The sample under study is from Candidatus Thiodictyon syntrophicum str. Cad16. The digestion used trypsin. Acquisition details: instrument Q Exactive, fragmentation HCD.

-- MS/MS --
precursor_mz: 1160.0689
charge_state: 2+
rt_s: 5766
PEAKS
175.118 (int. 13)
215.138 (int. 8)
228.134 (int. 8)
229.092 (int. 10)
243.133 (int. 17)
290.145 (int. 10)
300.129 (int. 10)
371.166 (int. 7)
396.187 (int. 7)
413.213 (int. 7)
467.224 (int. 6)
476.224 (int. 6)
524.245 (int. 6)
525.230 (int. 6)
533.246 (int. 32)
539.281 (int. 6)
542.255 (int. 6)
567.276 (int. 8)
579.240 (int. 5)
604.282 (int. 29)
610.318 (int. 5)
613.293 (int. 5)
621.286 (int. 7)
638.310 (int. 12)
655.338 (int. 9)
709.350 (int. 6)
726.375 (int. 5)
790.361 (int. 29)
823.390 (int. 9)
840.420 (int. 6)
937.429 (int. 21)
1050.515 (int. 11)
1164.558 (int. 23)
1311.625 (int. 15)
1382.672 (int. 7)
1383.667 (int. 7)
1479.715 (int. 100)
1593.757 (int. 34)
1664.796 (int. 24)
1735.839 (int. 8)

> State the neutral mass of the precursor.
First m/z − 1.00728, then × 2: 2318.123 Da.

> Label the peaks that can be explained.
{"175.118": "y1 +R", "290.145": "y2 +D", "476.224": "y3 +W", "533.246": "y4 +G", "604.282": "y5 +A", "790.361": "y6 +W", "937.429": "y7 +F", "1050.515": "y8 +L", "1164.558": "y9 +N", "1311.625": "y10 +F", "1382.672": "y11 +A", "1479.715": "y12 +P", "1593.757": "y13 +N", "1664.796": "y14 +A", "1735.839": "y15 +A", "243.133": "b2 +LE", "655.338": "b6", "726.375": "b7 +A", "840.420": "b8 +N", "567.276": "b5-NH3", "638.310": "b6-NH3", "709.350": "b7-NH3", "823.390": "b8-NH3", "215.138": "a2", "228.134": "int. LN", "229.092": "int. NN", "300.129": "int. NNA", "371.166": "int. NNAA", "413.213": "int. LNNA", "1383.667": "y11 isotope"}

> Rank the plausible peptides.
LELNNAANPAFNLFWAGWDR [confident]

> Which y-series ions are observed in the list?
y1, y2, y3, y4, y5, y6, y7, y8, y9, y10, y11, y12, y13, y14 and y15.

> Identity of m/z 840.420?
Peak at m/z 840.420, assigned b8: the first 8 residues (LELNNAAN), charge 1+.

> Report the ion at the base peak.
It is y12 at m/z 1479.715: the last 12 residues (PAFNLFWAGWDR), charge 1+.